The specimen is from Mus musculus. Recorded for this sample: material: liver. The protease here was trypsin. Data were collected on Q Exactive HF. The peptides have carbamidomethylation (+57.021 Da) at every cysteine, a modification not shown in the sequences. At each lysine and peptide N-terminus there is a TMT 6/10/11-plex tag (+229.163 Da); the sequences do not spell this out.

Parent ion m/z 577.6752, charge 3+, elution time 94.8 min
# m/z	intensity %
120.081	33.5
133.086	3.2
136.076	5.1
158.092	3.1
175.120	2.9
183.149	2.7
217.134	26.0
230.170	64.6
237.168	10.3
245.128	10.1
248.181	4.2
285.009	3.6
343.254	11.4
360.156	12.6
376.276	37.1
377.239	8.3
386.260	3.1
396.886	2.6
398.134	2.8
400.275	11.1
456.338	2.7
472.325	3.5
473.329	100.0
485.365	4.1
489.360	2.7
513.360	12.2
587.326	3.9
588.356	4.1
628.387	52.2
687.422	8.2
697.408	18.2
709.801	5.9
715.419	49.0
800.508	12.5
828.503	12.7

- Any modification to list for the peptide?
  No, nothing to report.

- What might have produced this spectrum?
    LGLDSLAPFDPK [secure]

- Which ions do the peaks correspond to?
  376.276 y1
473.329 y2
237.168 y2++
588.356 y3
343.254 b1
400.275 b2
513.360 b3
628.387 b4
715.419 b5
828.503 b6
697.408 b5-H2O
485.365 a3
687.422 a5
800.508 a6
217.134 internal PF-CO
245.128 internal PF
360.156 internal PFD
120.081 imm. F
230.170 intact tag

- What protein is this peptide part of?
  Formimidoyltransferase-cyclodeaminase (Ftcd, Q91XD4), residues 307 to 318.

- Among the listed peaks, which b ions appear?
  b1, b2, b3, b4, b5 and b6.

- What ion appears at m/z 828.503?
  The annotation at m/z 828.503 is b6, which stands for the first 6 residues (LGLDSL), charge 1+.